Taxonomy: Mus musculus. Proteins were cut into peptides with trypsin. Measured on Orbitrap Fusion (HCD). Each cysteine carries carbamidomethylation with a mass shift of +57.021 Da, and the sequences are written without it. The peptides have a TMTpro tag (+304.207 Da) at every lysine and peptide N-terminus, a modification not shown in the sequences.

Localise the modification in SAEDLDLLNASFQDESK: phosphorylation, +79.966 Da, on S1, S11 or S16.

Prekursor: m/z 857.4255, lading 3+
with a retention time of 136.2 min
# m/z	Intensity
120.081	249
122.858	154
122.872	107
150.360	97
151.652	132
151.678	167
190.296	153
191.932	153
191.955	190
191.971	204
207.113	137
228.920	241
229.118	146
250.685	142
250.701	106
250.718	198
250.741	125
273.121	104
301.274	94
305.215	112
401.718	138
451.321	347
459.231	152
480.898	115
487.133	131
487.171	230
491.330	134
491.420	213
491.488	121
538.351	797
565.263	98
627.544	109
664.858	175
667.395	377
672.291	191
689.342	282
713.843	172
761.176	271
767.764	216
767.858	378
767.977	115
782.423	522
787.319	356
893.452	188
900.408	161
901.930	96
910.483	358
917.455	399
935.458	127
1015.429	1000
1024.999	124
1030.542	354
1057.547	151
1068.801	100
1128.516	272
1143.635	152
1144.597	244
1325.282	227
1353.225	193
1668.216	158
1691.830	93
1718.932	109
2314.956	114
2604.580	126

The residue carrying it is S1: S[Phospho]AEDLDLLNASFQDESK. Compatible with b4 at 787.319, b6 at 1015.429 and b7 at 1128.516: S1. Not compatible: S11. The assignment to S1 agrees with y2 at 538.351, y4 at 782.423 and b6 at 1015.429, while the assignment to S16 does not.

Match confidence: very strong
Matched peaks: imm F = 120.081, int DL = 229.118, int NAS = 273.121, whole tag = 305.215, y1 = 451.321, y2 = 538.351, y3 = 667.395, b3 = 672.291, b4-H3PO4 = 689.342, y4 = 782.423, b4 = 787.319, y5-NH3 = 893.452, b5 = 900.408, y5 = 910.483, b6-H3PO4 = 917.455, b6 = 1015.429, b7-H3PO4 = 1030.542, y6 = 1057.547, b7 = 1128.516, b8-H3PO4 = 1143.635